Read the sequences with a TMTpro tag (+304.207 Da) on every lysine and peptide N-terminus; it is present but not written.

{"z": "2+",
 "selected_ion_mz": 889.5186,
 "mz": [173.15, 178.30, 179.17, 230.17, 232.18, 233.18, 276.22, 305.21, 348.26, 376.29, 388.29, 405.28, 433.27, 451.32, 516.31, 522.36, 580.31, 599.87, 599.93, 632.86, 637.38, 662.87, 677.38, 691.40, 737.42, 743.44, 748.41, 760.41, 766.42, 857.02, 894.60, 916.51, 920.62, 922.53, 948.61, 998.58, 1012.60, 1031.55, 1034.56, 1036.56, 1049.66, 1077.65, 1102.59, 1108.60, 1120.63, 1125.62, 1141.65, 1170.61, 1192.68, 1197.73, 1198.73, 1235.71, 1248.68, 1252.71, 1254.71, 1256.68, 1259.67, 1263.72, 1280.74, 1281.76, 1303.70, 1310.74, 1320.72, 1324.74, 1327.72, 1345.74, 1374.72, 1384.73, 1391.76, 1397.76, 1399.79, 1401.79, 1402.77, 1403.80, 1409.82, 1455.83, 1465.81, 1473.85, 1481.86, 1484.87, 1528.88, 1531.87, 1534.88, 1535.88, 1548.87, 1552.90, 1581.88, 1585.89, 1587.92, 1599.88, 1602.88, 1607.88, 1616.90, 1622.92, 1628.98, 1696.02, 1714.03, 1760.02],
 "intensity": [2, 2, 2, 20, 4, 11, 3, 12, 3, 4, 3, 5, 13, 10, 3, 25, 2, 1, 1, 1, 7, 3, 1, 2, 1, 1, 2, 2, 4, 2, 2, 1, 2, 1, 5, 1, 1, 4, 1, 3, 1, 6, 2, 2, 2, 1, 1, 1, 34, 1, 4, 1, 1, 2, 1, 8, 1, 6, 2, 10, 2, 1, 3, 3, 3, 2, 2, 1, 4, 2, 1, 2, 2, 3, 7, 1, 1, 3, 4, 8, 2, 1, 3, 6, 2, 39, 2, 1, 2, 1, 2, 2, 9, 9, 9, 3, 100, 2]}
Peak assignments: 451.32 y1; 522.36 y2; 637.38 y3; 766.42 y4; 1198.73 y5; 599.87 y5++; 433.27 b1; 580.31 b2; 1012.60 b3; 1141.65 b4; 1256.68 b5; 1327.72 b6; 748.41 y4-H2O; 516.31 b2-CH4SO; 948.61 b3-CH4SO; 1077.65 b4-CH4SO; 1192.68 b5-CH4SO; 1263.72 b6-CH4SO; 405.28 a1; 305.21 whole tag
Match: QM[Oxidation]KEDAK
Match confidence: almost certain, 99%
Not ruled out: n/a
PTMs: oxidation on M2 | Elemental formula: C58[13C]21H135N13[15N]6O23S | Calculated mass: 1777.0226 Da | Bond coverage: 6 of 6 | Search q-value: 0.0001 | Source protein: Troponin C, skeletal muscle (Tnnc2, P20801) | Protein positions: 83-89 | Observed mass: 1777.023 Da

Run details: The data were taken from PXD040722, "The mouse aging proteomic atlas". Source species: Mus musculus. Conditions of this sample: strain: C57BL/6J; genotype: wild type; mixed in run: ages 6, 15, 24 and 30 months. The peptides come from proteins digested with trypsin. Analysis was carried out on Orbitrap Fusion Lumos.